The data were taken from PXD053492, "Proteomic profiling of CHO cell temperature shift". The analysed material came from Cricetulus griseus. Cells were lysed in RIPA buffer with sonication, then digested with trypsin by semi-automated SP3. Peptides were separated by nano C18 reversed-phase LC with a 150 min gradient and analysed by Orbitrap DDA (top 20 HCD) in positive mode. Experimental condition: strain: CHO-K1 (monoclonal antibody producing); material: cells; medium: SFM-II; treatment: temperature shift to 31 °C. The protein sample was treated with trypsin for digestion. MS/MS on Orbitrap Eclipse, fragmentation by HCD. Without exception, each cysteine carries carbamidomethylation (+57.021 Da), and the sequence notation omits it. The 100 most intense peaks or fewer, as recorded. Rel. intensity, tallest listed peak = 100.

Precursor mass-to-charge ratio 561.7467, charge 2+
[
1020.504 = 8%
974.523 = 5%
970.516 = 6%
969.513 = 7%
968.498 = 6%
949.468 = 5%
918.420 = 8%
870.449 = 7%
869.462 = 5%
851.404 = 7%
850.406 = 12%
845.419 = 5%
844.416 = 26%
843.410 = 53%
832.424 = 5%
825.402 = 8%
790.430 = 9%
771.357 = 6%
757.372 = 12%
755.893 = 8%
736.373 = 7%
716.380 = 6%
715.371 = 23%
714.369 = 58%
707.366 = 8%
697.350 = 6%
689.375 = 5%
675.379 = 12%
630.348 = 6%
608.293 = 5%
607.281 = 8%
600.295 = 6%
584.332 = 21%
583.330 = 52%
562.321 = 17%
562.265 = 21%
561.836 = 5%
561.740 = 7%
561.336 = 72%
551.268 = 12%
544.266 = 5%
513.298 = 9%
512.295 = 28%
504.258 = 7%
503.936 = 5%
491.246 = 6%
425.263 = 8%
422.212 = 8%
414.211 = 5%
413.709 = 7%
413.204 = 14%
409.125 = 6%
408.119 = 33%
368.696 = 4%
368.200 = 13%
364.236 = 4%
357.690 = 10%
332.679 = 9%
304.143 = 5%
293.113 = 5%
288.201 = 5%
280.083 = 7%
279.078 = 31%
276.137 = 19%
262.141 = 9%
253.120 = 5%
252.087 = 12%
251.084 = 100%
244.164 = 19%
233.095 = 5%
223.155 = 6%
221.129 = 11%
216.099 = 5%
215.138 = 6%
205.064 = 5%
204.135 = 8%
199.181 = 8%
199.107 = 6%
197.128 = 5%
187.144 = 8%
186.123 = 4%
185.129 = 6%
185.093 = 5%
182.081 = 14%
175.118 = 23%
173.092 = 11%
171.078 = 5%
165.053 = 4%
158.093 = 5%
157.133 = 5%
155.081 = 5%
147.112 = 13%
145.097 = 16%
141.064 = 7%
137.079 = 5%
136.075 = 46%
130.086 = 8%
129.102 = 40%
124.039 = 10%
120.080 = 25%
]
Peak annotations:
imm F 120.080
y1-H2O 129.102
y1-NH3 130.086
imm Y 136.075
imm Y isotope 137.079
b2-CH4SO 141.064
y1 147.112
b2 205.064
y2 244.164
y5 608.293
y6 771.357
y7 918.420
Peptide: GM(+15.99)FYNSYPK
Conf.: highly likely
Modified residues: oxidation on M2; Elemental formula: C52H71N11O15S; Calculated monoisotopic mass: 1121.4852 Da; Mass error: -5.6 ppm; Intensity explained: 15%; Stretches of unproven order: G1-M2, N5-Y7